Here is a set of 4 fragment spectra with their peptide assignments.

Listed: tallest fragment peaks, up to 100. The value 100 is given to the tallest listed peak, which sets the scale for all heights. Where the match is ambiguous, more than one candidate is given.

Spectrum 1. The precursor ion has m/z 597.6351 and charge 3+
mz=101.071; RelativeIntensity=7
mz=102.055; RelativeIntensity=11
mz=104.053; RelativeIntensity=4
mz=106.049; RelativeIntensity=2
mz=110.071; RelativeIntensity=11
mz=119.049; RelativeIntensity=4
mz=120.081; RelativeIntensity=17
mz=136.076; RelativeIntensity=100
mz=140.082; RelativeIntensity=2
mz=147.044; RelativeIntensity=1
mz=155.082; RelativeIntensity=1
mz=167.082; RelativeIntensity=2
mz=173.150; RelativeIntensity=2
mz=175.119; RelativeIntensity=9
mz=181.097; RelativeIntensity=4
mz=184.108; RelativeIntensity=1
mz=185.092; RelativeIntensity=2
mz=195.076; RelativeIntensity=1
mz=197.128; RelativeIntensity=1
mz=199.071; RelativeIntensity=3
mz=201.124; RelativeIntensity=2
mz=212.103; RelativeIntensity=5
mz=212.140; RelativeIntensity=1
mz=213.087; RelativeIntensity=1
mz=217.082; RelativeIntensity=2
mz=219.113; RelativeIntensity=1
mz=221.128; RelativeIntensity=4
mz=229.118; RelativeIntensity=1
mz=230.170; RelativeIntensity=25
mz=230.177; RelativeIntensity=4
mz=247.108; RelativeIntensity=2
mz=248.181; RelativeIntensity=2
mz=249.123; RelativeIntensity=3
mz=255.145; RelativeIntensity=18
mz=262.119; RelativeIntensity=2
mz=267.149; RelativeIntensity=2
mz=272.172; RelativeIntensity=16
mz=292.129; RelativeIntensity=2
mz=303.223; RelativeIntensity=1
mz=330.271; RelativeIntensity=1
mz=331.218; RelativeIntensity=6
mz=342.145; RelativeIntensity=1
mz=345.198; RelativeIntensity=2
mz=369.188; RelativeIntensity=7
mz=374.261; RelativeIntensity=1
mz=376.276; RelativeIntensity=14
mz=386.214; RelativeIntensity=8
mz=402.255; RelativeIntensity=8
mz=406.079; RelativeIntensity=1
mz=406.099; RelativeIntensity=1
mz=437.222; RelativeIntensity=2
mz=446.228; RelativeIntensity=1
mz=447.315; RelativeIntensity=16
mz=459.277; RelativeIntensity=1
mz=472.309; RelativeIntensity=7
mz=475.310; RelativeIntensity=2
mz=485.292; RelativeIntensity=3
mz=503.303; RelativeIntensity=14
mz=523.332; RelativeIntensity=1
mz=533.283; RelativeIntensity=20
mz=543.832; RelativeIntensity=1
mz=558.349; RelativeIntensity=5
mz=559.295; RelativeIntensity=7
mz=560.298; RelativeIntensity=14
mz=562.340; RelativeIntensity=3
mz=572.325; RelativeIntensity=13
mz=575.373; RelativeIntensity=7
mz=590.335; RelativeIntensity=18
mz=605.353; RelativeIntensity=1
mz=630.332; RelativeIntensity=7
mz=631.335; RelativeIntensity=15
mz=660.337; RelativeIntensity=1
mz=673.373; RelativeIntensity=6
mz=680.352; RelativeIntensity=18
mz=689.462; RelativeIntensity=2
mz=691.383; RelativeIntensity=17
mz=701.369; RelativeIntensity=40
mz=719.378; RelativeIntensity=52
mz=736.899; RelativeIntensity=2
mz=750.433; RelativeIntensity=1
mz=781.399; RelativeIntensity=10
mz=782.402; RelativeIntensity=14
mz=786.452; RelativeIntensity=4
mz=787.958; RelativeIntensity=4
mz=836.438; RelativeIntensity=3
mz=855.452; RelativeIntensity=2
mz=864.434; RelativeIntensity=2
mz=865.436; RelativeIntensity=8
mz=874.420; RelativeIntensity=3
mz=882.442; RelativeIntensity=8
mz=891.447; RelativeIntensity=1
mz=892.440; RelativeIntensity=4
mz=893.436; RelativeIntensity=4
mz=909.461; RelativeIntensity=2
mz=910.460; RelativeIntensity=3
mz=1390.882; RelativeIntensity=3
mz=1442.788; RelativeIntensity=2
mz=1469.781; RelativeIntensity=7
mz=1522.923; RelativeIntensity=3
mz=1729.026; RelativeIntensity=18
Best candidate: [TMT6plex]-TATSEYQTFFNPR
Posterior probability: 0.99
Not ruled out: none
Assigned peaks: 175.119 (y1), 272.172 (y2), 386.214 (y3), 533.283 (y4), 680.352 (y5), 781.399 (y6), 909.461 (y7), 331.218 (b1), 402.255 (b2), 503.303 (b3), 590.335 (b4), 719.378 (b5), 882.442 (b6), 255.145 (y2-NH3), 369.188 (y3-NH3), 891.447 (y7-H2O), 892.440 (y7-NH3), 446.228 (y7-H2O++), 485.292 (b3-H2O), 572.325 (b4-H2O), 701.369 (b5-H2O), 864.434 (b6-H2O), 303.223 (a1), 374.261 (a2), 475.310 (a3), 562.340 (a4), 691.383 (a5), 184.108 (int(NP-CO)), 199.071 (int(SE-H2O)), 212.103 (int(NP)), 217.082 (int(SE)), 221.128 (int(TF-CO)), 249.123 (int(TF)), 262.119 (int(FN)), 292.129 (int(YQ)), 101.071 (immonium Q), 102.055 (immonium E), 120.081 (immonium F), 136.076 (immonium Y), 230.170 (intact tag)

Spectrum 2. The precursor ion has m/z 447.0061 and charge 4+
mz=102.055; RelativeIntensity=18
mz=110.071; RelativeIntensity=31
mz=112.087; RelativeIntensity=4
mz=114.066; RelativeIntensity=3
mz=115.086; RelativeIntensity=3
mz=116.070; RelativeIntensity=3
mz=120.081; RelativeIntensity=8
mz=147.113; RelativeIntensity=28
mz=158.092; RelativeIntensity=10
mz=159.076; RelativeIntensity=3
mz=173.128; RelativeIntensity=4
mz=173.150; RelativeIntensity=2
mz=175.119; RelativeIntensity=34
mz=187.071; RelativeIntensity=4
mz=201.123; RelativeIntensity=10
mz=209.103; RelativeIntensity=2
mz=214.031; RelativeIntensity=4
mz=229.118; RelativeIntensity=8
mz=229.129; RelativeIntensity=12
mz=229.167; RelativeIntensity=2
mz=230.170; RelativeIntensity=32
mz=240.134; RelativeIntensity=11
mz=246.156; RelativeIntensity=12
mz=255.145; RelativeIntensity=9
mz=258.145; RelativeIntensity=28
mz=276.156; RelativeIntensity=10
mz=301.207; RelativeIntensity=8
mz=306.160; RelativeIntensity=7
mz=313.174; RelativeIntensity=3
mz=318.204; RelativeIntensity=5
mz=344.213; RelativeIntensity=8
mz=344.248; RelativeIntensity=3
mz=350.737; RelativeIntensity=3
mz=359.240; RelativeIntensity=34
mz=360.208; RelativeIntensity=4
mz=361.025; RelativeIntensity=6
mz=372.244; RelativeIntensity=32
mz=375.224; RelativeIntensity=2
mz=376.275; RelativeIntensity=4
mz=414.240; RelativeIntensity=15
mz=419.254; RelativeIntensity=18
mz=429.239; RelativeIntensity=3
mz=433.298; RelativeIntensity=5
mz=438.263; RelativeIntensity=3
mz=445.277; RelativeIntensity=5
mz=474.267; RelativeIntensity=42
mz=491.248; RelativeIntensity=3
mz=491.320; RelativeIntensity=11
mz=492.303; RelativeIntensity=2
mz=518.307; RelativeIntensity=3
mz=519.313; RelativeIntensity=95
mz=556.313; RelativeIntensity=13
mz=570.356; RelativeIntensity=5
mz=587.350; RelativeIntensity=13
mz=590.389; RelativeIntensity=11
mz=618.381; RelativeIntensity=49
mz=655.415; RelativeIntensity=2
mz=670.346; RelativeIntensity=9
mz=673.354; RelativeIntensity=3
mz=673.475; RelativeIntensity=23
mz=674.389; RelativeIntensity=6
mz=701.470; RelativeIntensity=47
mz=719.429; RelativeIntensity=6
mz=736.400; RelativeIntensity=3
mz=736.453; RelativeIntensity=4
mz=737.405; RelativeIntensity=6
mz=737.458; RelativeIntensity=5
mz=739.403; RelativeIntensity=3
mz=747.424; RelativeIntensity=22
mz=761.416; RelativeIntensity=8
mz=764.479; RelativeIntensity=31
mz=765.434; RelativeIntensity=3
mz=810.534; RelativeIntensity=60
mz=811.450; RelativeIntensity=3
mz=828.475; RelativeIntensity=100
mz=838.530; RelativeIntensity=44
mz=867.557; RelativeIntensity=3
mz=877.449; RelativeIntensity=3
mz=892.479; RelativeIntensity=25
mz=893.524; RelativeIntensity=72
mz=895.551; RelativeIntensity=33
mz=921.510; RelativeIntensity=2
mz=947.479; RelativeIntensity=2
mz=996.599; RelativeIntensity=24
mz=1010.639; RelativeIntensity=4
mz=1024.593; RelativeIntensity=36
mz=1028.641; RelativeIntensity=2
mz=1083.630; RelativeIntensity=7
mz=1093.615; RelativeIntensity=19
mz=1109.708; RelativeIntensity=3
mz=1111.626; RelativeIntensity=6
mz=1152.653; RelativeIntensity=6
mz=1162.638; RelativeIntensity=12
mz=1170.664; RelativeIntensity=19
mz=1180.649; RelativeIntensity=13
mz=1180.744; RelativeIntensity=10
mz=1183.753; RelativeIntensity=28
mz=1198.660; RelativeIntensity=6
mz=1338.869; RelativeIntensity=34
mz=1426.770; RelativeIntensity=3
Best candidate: [TMT6plex]-NK[TMT6plex]HGESSLDIAR
Posterior probability: 0.99
Not ruled out: none
Assigned peaks: 175.119 (y1), 246.156 (y2), 359.240 (y3), 474.267 (y4), 587.350 (y5), 674.389 (y6), 761.416 (y7), 947.479 (y9), 344.213 (b1), 701.470 (b2), 838.530 (b3), 895.551 (b4), 1024.593 (b5), 1111.626 (b6), 556.313 (b6++), 1198.660 (b7), 1426.770 (b9), 158.092 (y1-NH3), 229.129 (y2-NH3), 1093.615 (b6-H2O), 1180.649 (b7-H2O), 673.475 (a2), 810.534 (a3), 867.557 (a4), 996.599 (a5), 1083.630 (a6), 1170.664 (a7), 102.055 (immonium E), 110.071 (immonium H), 112.087 (immonium R-NH3), 230.170 (intact tag)

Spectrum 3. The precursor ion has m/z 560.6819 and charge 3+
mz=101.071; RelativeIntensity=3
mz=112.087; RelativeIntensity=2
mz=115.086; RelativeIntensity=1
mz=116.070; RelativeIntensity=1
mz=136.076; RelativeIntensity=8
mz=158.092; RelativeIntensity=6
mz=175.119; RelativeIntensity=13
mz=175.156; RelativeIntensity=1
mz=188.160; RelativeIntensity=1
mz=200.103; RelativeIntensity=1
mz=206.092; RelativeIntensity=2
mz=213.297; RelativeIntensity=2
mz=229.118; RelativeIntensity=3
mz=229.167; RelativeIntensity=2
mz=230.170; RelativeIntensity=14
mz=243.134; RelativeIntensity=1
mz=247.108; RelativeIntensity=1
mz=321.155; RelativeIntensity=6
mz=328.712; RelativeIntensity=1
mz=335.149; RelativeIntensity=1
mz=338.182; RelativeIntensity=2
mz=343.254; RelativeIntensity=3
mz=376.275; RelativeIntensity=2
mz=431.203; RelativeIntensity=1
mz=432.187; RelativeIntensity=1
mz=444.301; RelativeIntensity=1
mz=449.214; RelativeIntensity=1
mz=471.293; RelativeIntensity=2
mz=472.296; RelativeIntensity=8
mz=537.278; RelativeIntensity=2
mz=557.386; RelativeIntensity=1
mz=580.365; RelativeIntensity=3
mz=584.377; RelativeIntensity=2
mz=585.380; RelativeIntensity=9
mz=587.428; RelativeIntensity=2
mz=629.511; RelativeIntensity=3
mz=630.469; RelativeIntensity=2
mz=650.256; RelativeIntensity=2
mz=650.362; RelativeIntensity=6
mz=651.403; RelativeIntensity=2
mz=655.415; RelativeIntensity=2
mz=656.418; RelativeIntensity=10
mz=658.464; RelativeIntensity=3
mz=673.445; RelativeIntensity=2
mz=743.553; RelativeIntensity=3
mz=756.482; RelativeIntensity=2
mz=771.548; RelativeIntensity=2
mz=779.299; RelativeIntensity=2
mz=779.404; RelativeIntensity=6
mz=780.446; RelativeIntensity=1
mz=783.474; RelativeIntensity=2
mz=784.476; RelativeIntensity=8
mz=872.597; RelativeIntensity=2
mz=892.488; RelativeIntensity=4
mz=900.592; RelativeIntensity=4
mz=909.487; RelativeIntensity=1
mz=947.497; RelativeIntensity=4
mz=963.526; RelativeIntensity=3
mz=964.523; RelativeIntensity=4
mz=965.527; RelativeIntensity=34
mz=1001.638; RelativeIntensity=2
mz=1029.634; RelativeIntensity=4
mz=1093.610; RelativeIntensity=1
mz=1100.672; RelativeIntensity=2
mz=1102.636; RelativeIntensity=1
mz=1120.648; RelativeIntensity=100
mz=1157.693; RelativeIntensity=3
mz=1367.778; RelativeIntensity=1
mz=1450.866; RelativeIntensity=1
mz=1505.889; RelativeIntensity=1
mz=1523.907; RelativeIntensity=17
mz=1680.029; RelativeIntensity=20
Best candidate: [TMT6plex]-K[TMT6plex]ALEEAGFK[TMT6plex]
Posterior probability: 0.90
Not ruled out: none
Assigned peaks: 376.275 (y1), 580.365 (y3), 651.403 (y4), 780.446 (y5), 909.487 (y6), 1093.610 (y8), 587.428 (b1), 658.464 (b2), 771.548 (b3), 900.592 (b4), 1029.634 (b5), 1100.672 (b6), 1157.693 (b7), 630.469 (a2), 743.553 (a3), 872.597 (a4), 1001.638 (a5), 1680.029 (precursor), 230.170 (intact tag)

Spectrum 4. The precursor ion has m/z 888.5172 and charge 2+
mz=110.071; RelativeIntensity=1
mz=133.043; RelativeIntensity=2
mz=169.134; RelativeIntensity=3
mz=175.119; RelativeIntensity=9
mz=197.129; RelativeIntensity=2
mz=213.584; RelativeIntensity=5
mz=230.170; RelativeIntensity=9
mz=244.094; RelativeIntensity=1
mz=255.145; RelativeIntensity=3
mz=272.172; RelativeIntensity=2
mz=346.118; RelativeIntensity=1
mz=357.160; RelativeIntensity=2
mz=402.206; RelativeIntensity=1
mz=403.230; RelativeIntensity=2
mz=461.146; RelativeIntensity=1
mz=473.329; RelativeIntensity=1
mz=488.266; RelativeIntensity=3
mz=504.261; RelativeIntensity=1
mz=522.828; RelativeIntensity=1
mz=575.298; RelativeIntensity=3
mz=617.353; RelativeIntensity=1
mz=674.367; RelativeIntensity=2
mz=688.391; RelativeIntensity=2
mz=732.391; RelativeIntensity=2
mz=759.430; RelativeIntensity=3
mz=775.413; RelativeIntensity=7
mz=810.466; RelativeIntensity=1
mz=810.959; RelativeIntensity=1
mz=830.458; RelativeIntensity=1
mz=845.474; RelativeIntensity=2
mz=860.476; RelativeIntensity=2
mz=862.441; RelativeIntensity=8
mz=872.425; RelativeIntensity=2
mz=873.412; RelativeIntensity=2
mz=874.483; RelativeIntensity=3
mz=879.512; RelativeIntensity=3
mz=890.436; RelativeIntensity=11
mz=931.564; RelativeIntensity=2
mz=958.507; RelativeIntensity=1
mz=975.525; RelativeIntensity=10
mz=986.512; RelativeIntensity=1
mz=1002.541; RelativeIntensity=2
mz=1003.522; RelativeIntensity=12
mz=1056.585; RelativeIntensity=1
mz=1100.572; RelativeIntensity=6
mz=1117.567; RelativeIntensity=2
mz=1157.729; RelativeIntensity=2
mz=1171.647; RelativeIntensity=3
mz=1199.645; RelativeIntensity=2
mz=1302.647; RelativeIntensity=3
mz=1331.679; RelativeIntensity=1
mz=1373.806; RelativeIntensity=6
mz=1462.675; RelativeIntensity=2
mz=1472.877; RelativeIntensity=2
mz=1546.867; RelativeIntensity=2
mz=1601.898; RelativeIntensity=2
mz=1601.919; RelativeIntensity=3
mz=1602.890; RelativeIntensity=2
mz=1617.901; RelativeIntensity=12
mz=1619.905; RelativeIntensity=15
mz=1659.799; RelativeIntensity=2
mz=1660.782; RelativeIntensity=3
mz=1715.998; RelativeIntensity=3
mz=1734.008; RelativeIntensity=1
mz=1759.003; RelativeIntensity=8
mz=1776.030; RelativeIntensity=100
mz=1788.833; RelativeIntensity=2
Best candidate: [TMT6plex]-GASK[TMT6plex]EILSEVER
Posterior probability: 0.90
Not ruled out: none
Assigned peaks: 175.119 (y1), 403.230 (y3), 732.391 (y6), 845.474 (y7), 931.564 (b5), 522.828 (b6++), 1157.729 (b7), 1373.806 (b9), 1472.877 (b10), 1601.919 (b11), 879.512 (precursor-H2O++), 1776.030 (precursor), 230.170 (intact tag)

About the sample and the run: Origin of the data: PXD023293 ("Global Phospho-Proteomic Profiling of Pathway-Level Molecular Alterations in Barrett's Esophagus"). Origin (species): Homo sapiens. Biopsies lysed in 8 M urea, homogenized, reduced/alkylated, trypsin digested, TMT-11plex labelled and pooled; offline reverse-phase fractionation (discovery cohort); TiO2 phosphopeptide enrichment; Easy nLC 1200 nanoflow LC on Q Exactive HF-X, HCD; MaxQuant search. Protease: trypsin. Run on Q Exactive HF-X. These are deconvoluted peaks, so an ion of higher charge, the precursor included, can appear at its 1+ m/z.